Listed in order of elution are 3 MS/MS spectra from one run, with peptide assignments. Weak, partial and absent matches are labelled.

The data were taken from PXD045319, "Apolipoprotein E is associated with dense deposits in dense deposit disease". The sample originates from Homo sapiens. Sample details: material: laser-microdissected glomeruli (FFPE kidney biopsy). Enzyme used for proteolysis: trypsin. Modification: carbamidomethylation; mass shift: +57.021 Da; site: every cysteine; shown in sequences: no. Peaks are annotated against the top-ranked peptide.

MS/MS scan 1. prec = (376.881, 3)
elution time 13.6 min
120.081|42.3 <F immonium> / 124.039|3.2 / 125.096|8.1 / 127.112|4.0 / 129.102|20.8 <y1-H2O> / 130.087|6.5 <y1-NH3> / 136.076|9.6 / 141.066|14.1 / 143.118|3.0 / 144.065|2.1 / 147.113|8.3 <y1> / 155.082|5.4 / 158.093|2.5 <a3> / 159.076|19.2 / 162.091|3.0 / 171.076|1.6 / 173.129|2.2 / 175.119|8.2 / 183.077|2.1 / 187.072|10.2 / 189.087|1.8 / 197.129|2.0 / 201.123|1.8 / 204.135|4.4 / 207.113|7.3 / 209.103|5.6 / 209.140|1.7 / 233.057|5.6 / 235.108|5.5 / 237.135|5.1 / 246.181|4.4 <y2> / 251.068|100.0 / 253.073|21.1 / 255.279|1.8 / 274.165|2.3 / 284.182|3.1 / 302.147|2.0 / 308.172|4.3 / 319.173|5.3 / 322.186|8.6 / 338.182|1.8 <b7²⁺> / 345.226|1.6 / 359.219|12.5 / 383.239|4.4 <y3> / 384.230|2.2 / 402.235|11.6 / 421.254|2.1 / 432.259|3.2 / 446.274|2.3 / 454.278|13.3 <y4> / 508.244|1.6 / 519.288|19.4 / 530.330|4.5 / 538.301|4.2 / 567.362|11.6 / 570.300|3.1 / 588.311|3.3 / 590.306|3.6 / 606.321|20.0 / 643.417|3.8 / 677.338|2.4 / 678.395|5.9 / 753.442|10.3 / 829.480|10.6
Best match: GAGSVFRAHVK (confidence 45%) or anything else (confidence 55%)

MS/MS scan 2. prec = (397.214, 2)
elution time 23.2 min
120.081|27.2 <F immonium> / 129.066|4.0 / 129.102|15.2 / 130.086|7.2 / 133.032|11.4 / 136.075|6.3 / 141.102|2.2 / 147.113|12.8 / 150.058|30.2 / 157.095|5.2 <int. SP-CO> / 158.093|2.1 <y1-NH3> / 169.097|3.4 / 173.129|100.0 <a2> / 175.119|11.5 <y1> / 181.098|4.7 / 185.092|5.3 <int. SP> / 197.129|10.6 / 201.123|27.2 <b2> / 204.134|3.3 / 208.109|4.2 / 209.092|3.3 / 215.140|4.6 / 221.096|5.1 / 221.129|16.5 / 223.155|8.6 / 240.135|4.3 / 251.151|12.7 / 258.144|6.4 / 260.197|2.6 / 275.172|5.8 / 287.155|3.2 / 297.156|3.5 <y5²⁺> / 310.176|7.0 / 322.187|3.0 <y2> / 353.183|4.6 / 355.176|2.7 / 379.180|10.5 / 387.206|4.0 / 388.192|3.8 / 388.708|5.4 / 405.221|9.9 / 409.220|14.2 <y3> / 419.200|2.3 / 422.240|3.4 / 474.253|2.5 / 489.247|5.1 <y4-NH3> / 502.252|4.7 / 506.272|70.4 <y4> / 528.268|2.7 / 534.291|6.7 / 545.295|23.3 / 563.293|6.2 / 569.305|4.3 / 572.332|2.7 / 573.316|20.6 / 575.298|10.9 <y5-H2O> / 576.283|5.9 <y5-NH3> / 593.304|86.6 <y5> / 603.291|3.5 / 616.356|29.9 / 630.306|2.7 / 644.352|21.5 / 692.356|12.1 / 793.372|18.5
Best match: SLSPSFR (confidence 85%) or anything else (confidence 15%)
Calculated mass: 792.4130 Da
Intensity explained: 48%
Cleavages seen: 5 of 6
Order taken from the database: S1-L2

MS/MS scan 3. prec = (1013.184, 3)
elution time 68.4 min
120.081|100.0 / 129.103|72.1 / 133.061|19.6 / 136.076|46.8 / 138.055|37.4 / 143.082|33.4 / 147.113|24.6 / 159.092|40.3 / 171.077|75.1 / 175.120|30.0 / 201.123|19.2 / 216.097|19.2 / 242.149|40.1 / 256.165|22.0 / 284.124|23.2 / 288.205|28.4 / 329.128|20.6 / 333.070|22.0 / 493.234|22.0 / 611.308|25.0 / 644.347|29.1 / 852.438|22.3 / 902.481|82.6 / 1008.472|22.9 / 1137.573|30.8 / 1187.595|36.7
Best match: no reliable match